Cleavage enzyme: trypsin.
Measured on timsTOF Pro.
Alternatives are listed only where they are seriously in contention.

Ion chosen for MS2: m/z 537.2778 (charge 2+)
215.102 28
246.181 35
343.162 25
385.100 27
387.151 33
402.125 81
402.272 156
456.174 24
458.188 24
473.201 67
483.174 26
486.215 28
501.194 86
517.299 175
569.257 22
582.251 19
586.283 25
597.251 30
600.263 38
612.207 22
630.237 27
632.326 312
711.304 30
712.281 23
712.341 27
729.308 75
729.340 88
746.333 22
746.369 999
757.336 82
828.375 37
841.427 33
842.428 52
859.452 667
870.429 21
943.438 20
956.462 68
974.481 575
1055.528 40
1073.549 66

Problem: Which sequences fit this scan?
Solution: VDINDDGVVK
Match confidence: confident
Not ruled out: nothing close

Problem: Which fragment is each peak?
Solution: 215.10 (b2+), 246.18 (y2+), 343.16 (internal DIN), 387.15 (internal DDGV), 402.13 (internal NDDG), 402.27 (y4+), 458.19 (internal DIND), 517.30 (y5+), 632.33 (y6+), 712.28 (b7-NH3+), 729.31 (b7+), 729.34 (y7-NH3+), 746.37 (y7+), 828.38 (b8+), 842.43 (y8-NH3+), 859.45 (y8+), 956.46 (y9-H2O+), 974.48 (y9+), 1073.55 (precursor+)

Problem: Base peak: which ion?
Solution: That's y7+ at m/z 746.369, in other words the last 7 residues (NDDGVVK), charge 1+.

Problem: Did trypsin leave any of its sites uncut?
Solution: None present.

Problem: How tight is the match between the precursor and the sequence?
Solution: The calculated m/z equals 537.2773; accordingly, the error equals +0.9 ppm.